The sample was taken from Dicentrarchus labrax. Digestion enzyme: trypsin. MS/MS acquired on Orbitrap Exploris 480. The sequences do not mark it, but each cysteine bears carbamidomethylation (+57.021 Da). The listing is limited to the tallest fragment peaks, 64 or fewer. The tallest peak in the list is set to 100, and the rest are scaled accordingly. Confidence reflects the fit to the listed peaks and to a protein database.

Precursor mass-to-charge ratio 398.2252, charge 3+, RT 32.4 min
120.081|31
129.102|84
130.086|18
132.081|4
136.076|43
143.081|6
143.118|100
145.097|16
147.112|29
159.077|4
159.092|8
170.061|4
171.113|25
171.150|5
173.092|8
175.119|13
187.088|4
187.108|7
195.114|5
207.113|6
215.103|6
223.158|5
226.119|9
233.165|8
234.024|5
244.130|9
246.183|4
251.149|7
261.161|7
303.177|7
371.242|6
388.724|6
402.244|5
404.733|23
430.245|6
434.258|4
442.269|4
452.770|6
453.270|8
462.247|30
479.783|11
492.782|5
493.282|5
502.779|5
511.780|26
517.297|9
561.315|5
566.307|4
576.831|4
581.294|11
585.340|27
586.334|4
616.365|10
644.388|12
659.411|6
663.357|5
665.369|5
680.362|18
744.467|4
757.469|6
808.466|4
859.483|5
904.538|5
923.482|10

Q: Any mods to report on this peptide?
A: Reportable modification: yes; oxidation on M7.

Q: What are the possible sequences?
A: AVVDKVM[+15.9949]TSVK - 99%

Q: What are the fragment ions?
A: 147.112 [y1]; 246.183 [y2]; 434.258 [y4]; 581.294 [y5]; 680.362 [y6]; 808.466 [y7]; 404.733 [y7++]; 923.482 [y8]; 462.247 [y8++]; 511.780 [y9++]; 561.315 [y10++]; 171.113 [b2]; 129.102 [y1-H2O]; 130.086 [y1-NH3]; 517.297 [y5-CH4SO]; 616.365 [y6-CH4SO]; 859.483 [y8-CH4SO]; 430.245 [y8-CH4SO++]; 479.783 [y9-CH4SO++]; 502.779 [y9-H2O++]; 143.118 [a2]
Probable co-eluting peptide: TAIFINKVQR/3 at m/z 397.24, with 173.092 [b2]; 175.119 [y1]; 303.177 [y2]; 402.244 [y3]; 644.388 [y5]; 757.469 [y6]; 904.538 [y7]